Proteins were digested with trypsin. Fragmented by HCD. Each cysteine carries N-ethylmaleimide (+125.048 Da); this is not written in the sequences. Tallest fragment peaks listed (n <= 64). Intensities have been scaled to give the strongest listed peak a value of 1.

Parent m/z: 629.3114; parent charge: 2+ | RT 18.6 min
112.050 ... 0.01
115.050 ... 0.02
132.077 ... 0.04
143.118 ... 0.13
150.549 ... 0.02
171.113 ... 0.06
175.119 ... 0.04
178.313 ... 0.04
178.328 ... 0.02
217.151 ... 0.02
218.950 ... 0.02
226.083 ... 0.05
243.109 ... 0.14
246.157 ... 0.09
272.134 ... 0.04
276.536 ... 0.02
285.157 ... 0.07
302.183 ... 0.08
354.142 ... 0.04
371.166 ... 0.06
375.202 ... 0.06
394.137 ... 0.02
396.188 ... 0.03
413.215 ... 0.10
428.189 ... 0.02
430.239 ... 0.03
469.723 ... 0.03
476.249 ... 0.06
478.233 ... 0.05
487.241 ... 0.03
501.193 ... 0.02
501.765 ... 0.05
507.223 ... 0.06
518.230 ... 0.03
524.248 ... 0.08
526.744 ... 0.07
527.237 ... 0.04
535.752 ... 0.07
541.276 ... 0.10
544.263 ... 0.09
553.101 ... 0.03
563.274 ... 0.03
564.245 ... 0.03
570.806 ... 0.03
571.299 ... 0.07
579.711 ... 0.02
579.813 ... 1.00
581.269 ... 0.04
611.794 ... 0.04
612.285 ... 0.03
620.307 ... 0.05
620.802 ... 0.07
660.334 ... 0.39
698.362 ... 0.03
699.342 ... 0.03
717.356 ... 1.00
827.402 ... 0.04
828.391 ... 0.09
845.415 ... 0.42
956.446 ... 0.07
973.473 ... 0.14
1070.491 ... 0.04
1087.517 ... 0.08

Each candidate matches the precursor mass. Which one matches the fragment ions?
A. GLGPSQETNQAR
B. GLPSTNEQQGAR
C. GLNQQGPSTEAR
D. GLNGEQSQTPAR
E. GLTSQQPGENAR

C - GLNQQGPSTEAR.

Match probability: 99%
Peak labels: {"717.356": "y7", "845.415": "y8", "660.334": "y6", "243.109": "internal NQ", "973.473": "y9", "143.118": "a2", "541.276": "b5", "413.215": "b4", "246.157": "y2", "828.391": "y8-NH3", "544.263": "y10++", "1087.517": "y10", "524.248": "b5-NH3", "535.752": "y10-NH3++", "285.157": "b3", "956.446": "y9-NH3", "620.802": "p-NH3++", "476.249": "y4", "171.113": "b2", "375.202": "y3", "371.166": "internal NQQ", "620.307": "p-H2O++", "478.233": "y9-H2O++", "175.119": "y1", "581.269": "b6-NH3", "1070.491": "y10-NH3", "827.402": "y8-H2O", "396.188": "b4-NH3", "699.342": "y7-H2O", "487.241": "y9++", "428.189": "internal NQQG"}